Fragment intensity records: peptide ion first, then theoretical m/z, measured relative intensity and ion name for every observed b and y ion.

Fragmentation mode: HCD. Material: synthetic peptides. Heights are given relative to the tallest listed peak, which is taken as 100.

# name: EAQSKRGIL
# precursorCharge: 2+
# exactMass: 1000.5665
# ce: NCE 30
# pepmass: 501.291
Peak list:
pic 132.102 intensité 16.2 <y1+>
pic 201.087 intensité 15.1 <b2+>
pic 245.186 intensité 4.0 <y2+>
pic 329.146 intensité 17.2 <b3+>
pic 337.221 intensité 8.1 <y6++>
pic 350.690 intensité 3.0 <b6++>
pic 401.251 intensité 53.5 <y7++>
pic 416.178 intensité 2.0 <b4+>
pic 435.743 intensité 65.7 <b8++>
pic 436.769 intensité 100.0 <y8++>
pic 458.309 intensité 24.2 <y4+>
pic 586.404 intensité 22.2 <y5+>
pic 673.436 intensité 98.0 <y6+>
pic 700.374 intensité 3.0 <b6+>
pic 757.395 intensité 8.1 <b7+>
pic 801.494 intensité 48.5 <y7+>
pic 870.479 intensité 7.1 <b8+>
pic 872.531 intensité 3.0 <y8+>

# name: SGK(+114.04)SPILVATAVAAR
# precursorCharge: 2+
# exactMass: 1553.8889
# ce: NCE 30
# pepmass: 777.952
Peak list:
pic 175.119 intensité 3.0 <y1+>
pic 246.156 intensité 2.0 <y2+>
pic 317.193 intensité 5.0 <y3+>
pic 387.199 intensité 42.0 <b3+>
pic 416.262 intensité 3.0 <y4+>
pic 474.231 intensité 40.0 <b4+>
pic 487.299 intensité 4.0 <y5+>
pic 541.340 intensité 3.0 <y11++>
pic 571.283 intensité 2.0 <b5+>
pic 588.346 intensité 8.0 <y6+>
pic 659.383 intensité 27.0 <y7+>
pic 684.367 intensité 6.0 <b6+>
pic 705.925 intensité 2.0 <y13++>
pic 758.452 intensité 22.0 <y8+>
pic 797.452 intensité 4.0 <b7+>
pic 871.536 intensité 23.0 <y9+>
pic 896.520 intensité 5.0 <b8+>
pic 967.557 intensité 2.0 <b9+>
pic 984.620 intensité 6.0 <y10+>
pic 1081.673 intensité 100.0 <y11+>
pic 1168.705 intensité 48.0 <y12+>

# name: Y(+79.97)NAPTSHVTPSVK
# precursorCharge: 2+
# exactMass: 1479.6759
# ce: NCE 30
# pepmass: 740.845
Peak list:
pic 147.113 intensité 42.0 <y1+>
pic 246.181 intensité 7.0 <y2+>
pic 358.080 intensité 82.0 <b2+>
pic 429.117 intensité 62.0 <b3+>
pic 430.266 intensité 66.0 <y4+>
pic 526.790 intensité 81.0 <y10++>
pic 531.314 intensité 37.0 <y5+>
pic 562.309 intensité 46.0 <y11++>
pic 630.382 intensité 9.0 <y6+>
pic 767.441 intensité 13.0 <y7+>
pic 851.308 intensité 13.0 <b7+>
pic 854.473 intensité 13.0 <y8+>
pic 950.377 intensité 27.0 <b8+>
pic 955.521 intensité 14.0 <y9+>
pic 1052.573 intensité 100.0 <y10+>
pic 1123.611 intensité 11.0 <y11+>